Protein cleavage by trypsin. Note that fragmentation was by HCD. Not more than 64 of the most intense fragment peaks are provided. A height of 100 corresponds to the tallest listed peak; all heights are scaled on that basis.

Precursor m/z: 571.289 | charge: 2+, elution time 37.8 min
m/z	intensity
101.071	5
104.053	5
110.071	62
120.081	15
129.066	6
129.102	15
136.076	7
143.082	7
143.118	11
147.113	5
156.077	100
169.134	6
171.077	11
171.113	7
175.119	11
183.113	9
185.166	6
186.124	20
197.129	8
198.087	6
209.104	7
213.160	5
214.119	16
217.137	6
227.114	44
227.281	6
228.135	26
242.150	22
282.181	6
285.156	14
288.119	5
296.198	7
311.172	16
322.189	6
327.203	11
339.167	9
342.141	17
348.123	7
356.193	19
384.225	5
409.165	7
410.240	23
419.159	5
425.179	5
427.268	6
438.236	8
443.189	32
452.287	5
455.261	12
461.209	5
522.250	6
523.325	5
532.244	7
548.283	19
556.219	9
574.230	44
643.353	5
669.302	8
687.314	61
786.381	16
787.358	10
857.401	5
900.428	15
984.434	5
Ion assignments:
y1	156.077
y2	227.114
y3	342.141
y4	443.189
y5	574.230
y6	687.314
y7	786.381
y8	900.428
b2	129.066
b3	242.150
b4	356.193
b5	455.261
y2-18	209.104
y4-18	425.179
y5-18	556.219
y6-18	669.302
b4-17	339.167
b5-17	438.236
a2	101.071
a5	427.268
GL-28 internal	143.118
GL internal	171.113
VL-28 internal	185.166
NV-28 internal	186.124
VL internal	213.160
NV internal	214.119
LN internal	228.135
GLN internal	285.156
TDA internal	288.119
LNV internal	327.203
MTD internal	348.123
GLNV internal	384.225
MTDA internal	419.159
LMTD internal	461.209
immonium M	104.053
immonium H	110.071
Candidate: AGLNVLMTDAH (near certain, 99%)
PTMs: none
Formula: C48H80N14O16S
Share of listed intensity explained: 73%
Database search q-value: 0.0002
Specificity: one end was not made by the enzyme
Order not shown by the fragments: A1-G2